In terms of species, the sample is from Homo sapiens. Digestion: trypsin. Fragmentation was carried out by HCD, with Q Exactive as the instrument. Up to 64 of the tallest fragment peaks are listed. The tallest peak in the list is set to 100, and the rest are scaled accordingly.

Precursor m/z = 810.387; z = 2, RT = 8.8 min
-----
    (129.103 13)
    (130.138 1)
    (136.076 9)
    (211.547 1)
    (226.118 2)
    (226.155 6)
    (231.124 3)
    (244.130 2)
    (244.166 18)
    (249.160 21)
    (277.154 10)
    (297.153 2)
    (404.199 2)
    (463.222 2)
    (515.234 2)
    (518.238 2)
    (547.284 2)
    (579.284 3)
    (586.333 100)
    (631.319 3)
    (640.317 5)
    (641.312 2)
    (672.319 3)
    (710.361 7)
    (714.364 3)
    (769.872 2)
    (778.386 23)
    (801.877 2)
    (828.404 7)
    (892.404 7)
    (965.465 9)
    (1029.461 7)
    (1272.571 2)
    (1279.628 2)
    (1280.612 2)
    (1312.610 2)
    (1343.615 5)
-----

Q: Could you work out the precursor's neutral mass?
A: (m/z − 1.00728) × 2 = 1618.759 Da.

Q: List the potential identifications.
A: YIADKHNM(ox)LGGC(cam)PK (99%)

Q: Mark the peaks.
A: 244.17 -> y2, 404.20 -> y3, 518.24 -> y5, 631.32 -> y6, 892.40 -> y8, 1029.46 -> y9, 515.23 -> y9++, 579.28 -> y10++, 1272.57 -> y11, 1343.62 -> y12, 672.32 -> y12++, 277.15 -> b2, 463.22 -> b4, 129.10 -> y1-H2O, 226.16 -> y2-H2O, 714.36 -> y7-CH4SO, 828.40 -> y8-CH4SO, 965.47 -> y9-CH4SO, 547.28 -> y10-CH4SO++, 1279.63 -> y12-CH4SO, 640.32 -> y12-CH4SO++, 710.36 -> b6-H2O, 1312.61 -> b12-CH4SO, 249.16 -> a2, 778.39 -> parent-CH4SO++, 801.88 -> parent-NH3++, 136.08 -> Imm-Y